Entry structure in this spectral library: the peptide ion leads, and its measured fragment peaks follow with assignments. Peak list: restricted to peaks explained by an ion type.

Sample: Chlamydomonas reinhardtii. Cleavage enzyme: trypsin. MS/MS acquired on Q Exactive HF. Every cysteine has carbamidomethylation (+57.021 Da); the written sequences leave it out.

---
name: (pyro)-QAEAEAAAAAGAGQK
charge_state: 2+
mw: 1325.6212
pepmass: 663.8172
Mz: [102.055, 130.086, 147.112, 214.118, 275.171, 315.166, 337.187, 343.158, 355.160, 383.156, 460.249, 512.199, 531.285, 602.322, 673.362, 744.408, 815.435]
I: [5, 9, 20, 8, 12, 17, 10, 17, 16, 49, 44, 42, 35, 76, 70, 70, 100]
ion: ["immonium E", "y1-NH3", "y1", "internal AAA", "y2", "y3-NH3", "y8 2+", "internal AEAA", "a4", "b4", "y5", "b5", "y6", "y7", "y8", "y9", "y10"]
Chance of being right: 0.99

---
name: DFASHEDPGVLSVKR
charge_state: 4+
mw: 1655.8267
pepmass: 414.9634
Mz: [120.081, 175.119, 235.107, 245.159, 254.148, 296.134, 303.214, 382.133, 385.252, 402.281, 469.167, 472.286, 489.313, 585.374, 602.397, 758.484, 855.540]
I: [12, 16, 37, 4, 5, 3, 5, 6, 7, 7, 11, 26, 85, 6, 100, 25, 19]
ion: ["immonium F", "y1", "a2", "y4 2+", "internal PGV", "internal ASH", "y2", "internal HED", "y3-NH3", "y3", "internal SHED", "y4-NH3", "y4", "y5-NH3", "y5", "y7", "y8"]
Chance of being right: 0.99

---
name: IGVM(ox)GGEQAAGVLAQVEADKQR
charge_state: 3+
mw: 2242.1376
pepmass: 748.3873
Mz: [175.119, 244.093, 286.149, 315.131, 339.167, 357.175, 431.273, 487.253, 617.341, 657.370, 660.302, 692.882, 845.450, 973.502, 987.457, 1044.546, 1157.627]
I: [8, 5, 6, 2, 5, 6, 8, 5, 15, 10, 7, 11, 36, 59, 30, 100, 86]
ion: ["y1", "internal GGE", "y2-NH3", "internal GEQ", "internal QVE-H2O", "internal QVE", "y3", "y8 2+", "y5", "y12 2+", "b7", "y13 2+", "y7", "y8", "b11", "y9", "y10"]
Chance of being right: 0.99